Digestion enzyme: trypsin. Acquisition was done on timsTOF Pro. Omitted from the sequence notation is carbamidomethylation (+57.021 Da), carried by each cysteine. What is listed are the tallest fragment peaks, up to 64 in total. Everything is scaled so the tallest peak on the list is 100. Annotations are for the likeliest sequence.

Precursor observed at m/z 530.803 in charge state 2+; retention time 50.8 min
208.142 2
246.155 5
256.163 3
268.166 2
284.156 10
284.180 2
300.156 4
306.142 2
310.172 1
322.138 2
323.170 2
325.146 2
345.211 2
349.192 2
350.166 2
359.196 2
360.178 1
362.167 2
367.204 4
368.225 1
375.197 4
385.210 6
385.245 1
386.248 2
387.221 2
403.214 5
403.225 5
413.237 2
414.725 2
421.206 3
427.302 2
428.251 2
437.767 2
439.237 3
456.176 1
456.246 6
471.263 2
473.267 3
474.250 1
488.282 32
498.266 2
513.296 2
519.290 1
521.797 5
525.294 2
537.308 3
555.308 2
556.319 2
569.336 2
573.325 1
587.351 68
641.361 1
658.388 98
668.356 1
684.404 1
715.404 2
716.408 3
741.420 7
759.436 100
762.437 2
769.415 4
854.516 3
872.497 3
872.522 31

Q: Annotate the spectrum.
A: 246.155 -> y2 +AR | 375.197 -> y3 +E | 488.282 -> y4 +I | 587.351 -> y5 +V | 658.388 -> y6 +A | 759.436 -> y7 +T | 872.522 -> y8 +L | 403.214 -> b4 | 474.250 -> b5 +A | 573.325 -> b6 +V | 471.263 -> y4-NH3 | 569.336 -> y5-H2O | 641.361 -> y6-NH3 | 741.420 -> y7-H2O | 854.516 -> y8-H2O | 428.251 -> y8-NH3++ | 284.156 -> b3-H2O | 385.210 -> b4-H2O | 456.246 -> b5-H2O | 555.308 -> b6-H2O | 521.797 -> p-H2O++ | 385.245 -> internal-LTAV | 387.221 -> internal-TLTA | 413.237 -> internal-AVIE

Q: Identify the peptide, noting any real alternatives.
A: STLTAVIEAR (confidence 99%)

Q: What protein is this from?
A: LemA protein (SAMN05444388_113102, A0A1M6S338), residues 70 to 79.

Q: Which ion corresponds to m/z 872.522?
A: The ion y8 accounts for m/z 872.522: the last 8 residues (LTAVIEAR), charge 1+.

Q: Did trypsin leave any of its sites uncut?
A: None were missed.